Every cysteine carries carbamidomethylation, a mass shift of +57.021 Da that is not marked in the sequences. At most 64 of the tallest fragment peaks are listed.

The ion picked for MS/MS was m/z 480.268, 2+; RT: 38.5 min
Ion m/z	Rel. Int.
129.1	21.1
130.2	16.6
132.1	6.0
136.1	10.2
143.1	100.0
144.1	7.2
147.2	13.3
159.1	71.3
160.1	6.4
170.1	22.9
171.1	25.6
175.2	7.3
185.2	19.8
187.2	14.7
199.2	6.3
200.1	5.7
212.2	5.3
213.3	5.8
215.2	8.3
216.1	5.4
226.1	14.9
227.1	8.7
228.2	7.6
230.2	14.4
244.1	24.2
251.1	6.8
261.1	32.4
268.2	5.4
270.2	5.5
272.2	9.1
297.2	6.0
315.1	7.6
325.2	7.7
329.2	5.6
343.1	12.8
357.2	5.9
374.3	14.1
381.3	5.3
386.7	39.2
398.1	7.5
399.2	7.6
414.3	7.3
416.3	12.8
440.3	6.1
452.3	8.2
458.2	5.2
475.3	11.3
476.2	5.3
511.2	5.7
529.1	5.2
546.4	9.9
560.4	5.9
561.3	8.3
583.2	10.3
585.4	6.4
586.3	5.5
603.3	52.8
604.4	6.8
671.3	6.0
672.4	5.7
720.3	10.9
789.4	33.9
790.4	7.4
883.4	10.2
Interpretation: AVWGATLNK
P(correct): 99%
Mods: none; Intensity explained: 51%; Cleavages seen: 7 of 8; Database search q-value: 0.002; Stretches of unproven order: A1-V2
Fragment matches: y1-H2O at 129.1, a2 at 143.1, y1 at 147.2, immonium W at 159.1, b2 at 171.1, y2-NH3 at 244.1, y2 at 261.1, a3 at 329.2, y3 at 374.3, b4 at 414.3, y4-NH3 at 458.2, y4 at 475.3, y5 at 546.4, y6-H2O at 585.4, y6 at 603.3, y6 isotope at 604.4, y7 at 789.4, y7 isotope at 790.4

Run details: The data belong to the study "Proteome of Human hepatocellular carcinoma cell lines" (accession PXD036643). Material from Homo sapiens was analysed. Recorded for this sample: run type: fraction series; strain: HCCLM3; material: cultured cells; health: hepatocellular carcinoma; medium: DMEM with 10% fetal bovine serum; extract: whole-cell lysate tryptic peptides, high-pH reversed-phase fractionated; fraction: 5. The digesting enzyme was trypsin. Instrument: Q Exactive HF; fragmentation: HCD. Low-resolution MS/MS; allow 0.5 m/z on fragment masses.